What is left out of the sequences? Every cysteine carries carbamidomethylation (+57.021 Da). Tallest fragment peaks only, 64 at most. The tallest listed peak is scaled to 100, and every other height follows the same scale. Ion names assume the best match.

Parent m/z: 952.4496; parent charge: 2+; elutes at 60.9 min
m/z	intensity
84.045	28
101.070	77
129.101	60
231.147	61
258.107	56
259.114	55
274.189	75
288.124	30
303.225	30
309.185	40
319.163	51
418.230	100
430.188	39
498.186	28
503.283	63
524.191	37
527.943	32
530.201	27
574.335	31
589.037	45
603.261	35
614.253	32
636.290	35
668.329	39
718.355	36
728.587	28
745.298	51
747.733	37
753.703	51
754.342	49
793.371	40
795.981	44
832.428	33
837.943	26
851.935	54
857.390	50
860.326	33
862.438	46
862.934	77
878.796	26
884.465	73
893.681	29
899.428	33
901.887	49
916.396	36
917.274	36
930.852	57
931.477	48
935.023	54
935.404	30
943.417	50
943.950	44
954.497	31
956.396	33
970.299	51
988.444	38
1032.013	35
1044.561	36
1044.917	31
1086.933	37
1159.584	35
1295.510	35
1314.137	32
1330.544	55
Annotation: 84.045 [imm E-H2O] | 101.070 [imm Q] | 430.188 [b4] | 503.283 [y4] | 574.335 [y5] | 745.298 [b7] | 793.371 [y14-NH3 2+] | 832.428 [y7] | 857.390 [y15-H2O 2+] | 860.326 [b8] | 931.477 [y8] | 943.950 [parent-NH3 2+] | 956.396 [b9-NH3] | 1044.561 [y9] | 1159.584 [y10] | 1330.544 [b12]
Proposed sequence: TAEQEADDIVEEAEAKR
Match confidence: 0.90
Elemental formula: C77H126N22O34
Share of listed intensity explained: 25%
Cleavages seen: 7 of 16
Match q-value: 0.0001
Protein match: ATP synthase subunit H (atpH, I3R1C5)
Order not fixed by the main ion series: T1-Q4, E5-D7, E14-R17

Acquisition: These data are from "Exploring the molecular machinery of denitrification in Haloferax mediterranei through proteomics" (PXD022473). Material from Haloferax mediterranei ATCC 33500 was analysed. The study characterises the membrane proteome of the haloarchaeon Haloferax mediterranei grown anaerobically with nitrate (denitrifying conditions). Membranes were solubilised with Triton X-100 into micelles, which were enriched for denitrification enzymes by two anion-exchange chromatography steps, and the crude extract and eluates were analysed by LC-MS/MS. Sample details: strain: R-4 (ATCC 33500); material: membrane fraction (detergent micelles); genotype: wild type; treatment: anaerobic with 50 mM nitrate (denitrifying); time: 6 days anaerobic incubation; medium: 20% salt water with 0.5% yeast extract; extract: Triton X-100 solubilised membrane proteins; method: reversed-phase peptide LC, positive ESI QTOF, Auto MS/MS. Digestion was done with trypsin. The method of fragmentation was CID.